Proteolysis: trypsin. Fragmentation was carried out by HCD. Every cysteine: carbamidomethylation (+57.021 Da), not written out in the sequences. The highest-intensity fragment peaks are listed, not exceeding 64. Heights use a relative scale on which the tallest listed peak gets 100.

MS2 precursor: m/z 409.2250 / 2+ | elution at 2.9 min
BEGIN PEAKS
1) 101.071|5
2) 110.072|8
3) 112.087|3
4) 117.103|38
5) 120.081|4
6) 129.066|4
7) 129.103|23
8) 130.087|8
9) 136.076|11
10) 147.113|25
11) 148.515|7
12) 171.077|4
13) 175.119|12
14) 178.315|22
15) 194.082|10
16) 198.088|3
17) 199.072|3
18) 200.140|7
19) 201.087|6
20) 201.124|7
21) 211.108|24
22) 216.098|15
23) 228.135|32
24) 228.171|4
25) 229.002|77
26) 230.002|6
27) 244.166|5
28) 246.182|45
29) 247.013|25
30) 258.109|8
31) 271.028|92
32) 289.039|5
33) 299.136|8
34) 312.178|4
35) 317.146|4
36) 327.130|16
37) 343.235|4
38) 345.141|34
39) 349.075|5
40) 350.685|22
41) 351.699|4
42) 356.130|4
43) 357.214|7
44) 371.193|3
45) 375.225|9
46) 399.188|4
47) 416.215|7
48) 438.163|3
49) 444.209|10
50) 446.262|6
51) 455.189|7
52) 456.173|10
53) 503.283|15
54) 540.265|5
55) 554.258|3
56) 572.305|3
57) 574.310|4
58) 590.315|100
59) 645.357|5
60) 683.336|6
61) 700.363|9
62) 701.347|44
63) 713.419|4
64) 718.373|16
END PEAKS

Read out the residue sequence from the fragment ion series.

Precursor at m/z 409.2250 and 2+, hence neutral mass 816.435 Da.

y series (read from the C-terminus; start 19.018, water plus a proton):
y1 147.113: +128.095 = K
y2 246.182: +99.069 = V
y3 375.225: +129.043 = E
y4 446.262: +71.037 = A
y5 503.283: +57.021 = G
y6 590.315: +87.032 = S
y7 718.373: +128.058 = Q
The gap from the last y ion to the whole peptide (MH+) is 99.07, which corresponds to V

Record: peptide VQSGAEVK, matched; mass 816.434 Da, calculated.

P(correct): 0.99
Peaks accounted for: 590.315 -> y6 | 246.182 -> y2 | 701.347 -> y7-NH3 | 345.141 -> int(SGAE) | 228.135 -> b2 | 147.113 -> y1 | 211.108 -> b2-NH3 | 129.103 -> y1-H2O | 350.685 -> y7-H2O 2+ | 718.373 -> y7 | 503.283 -> y5 | 216.098 -> int(QS) | 375.225 -> y3 | 700.363 -> y7-H2O | 130.087 -> y1-NH3 | 258.109 -> int(GAE) | 357.214 -> y3-H2O | 200.140 -> a2 | 201.087 -> int(AE) | 446.262 -> y4 | 101.071 -> imm. Q | 129.066 -> int(GA) | 228.171 -> y2-H2O | 554.258 -> b6-H2O | 198.088 -> int(QS-H2O) | 572.305 -> y6-H2O